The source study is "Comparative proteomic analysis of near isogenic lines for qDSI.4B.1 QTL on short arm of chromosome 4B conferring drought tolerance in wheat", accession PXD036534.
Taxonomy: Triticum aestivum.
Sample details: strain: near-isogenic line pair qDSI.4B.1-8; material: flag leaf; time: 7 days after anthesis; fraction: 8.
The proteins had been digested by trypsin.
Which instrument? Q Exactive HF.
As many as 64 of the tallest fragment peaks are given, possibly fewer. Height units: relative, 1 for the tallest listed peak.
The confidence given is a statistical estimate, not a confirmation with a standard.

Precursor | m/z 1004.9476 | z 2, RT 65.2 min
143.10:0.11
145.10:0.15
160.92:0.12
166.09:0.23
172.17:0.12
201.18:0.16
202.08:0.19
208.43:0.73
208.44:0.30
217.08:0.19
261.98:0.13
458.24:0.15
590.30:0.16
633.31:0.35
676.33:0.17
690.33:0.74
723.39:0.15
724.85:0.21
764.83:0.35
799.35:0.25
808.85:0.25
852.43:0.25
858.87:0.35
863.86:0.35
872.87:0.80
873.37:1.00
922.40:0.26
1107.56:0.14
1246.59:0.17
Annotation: 166.09 -> y1, 202.08 -> internal SN, 217.08 -> internal SE, 633.31 -> b9^2, 690.33 -> b10^2, 723.39 -> b3, 764.83 -> b11^2, 799.35 -> b12-18^2, 852.43 -> b4, 863.86 -> b13-18^2, 872.87 -> b13^2, 873.37 -> b13^2 13C, 922.40 -> b14^2, 1107.56 -> b7
First choice: [+304.2054]-C[+45.9877]LREPTGASNC[+45.9877]SEVF - 99%
PTMs: an iTRAQ 8-plex tag on the N-terminus, methylthio (MMTS) blocking on C1 and methylthio (MMTS) blocking on C11; Formula: C75[13C]7H133N22[15N]O27S4; Theoretical neutral mass: 2007.8829 Da; Mass error: -1.1 ppm; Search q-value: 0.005; Order not shown by the fragments: C1-R3, P5-G7, A8-S9, S12-E13